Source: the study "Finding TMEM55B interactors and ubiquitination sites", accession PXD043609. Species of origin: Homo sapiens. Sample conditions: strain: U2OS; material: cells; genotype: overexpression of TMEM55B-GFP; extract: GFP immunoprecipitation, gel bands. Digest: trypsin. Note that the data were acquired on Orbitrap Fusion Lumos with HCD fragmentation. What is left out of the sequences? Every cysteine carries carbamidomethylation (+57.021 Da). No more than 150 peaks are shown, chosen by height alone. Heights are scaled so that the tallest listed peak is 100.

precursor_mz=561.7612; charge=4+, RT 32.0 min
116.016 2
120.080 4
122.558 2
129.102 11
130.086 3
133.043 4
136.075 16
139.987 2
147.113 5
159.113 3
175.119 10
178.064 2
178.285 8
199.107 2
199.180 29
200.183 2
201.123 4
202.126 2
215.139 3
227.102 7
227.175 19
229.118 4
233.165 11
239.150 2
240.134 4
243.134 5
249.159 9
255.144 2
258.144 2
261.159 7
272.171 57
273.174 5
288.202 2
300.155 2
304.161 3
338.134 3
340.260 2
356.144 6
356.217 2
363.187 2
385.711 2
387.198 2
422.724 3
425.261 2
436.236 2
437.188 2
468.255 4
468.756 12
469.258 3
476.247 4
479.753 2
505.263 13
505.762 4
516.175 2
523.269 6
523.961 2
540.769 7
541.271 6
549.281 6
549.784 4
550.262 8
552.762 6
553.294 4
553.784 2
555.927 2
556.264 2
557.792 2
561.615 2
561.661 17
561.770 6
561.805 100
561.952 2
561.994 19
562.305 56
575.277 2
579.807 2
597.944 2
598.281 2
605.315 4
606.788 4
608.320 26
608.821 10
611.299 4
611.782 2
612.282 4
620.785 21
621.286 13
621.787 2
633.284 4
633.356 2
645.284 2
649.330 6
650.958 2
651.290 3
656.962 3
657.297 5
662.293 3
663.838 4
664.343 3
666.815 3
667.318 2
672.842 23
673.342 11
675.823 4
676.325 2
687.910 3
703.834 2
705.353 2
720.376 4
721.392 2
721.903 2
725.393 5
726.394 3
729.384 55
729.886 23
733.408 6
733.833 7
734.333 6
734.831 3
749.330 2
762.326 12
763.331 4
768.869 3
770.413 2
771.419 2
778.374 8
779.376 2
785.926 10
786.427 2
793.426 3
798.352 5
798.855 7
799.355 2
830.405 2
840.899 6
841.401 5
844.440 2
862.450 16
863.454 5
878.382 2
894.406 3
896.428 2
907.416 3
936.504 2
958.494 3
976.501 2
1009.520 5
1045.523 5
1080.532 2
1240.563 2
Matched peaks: 175.12 -> y1 | 272.17 -> y2 | 387.20 -> y3 | 550.26 -> y4 | 649.33 -> y5 | 778.37 -> y6 | 907.42 -> y7 | 725.39 -> b6 | 476.25 -> b8^2+ | 1080.53 -> b9 | 540.77 -> b9^2+ | 1240.56 -> b10 | 620.79 -> b10^2+ | 733.83 -> b12^2+ | 798.35 -> b13^2+ | 255.14 -> y2-NH3 | 239.15 -> b2-NH3 | 120.08 -> b2-NH3^2+ | 611.78 -> b10-H2O^2+ | 338.13 -> int PEE-H2O | 356.14 -> int PEE | 516.18 -> int PEEC | 133.04 -> C(cam) immonium | 136.08 -> Y immonium | 273.17 -> y2 13C | 541.27 -> b9^2+ 13C | 621.29 -> b10^2+ 13C | 621.79 -> b10^2+ 13C2 | 726.39 -> b6 13C | 734.33 -> b12^2+ 13C | 734.83 -> b12^2+ 13C2 | 779.38 -> y6 13C | 798.86 -> b13^2+ 13C | 799.36 -> b13^2+ 13C2
Candidate peptides:
#1 VRKPEDPEECPEEVYDPR (high, 99%)
PTMs: only the fixed ones; Elemental formula: C95H146N26O35S; Cleavages seen: 11 of 17; Precursor neutral mass: 2243.016 Da; Order not shown by the fragments: V1-D6, P7-E8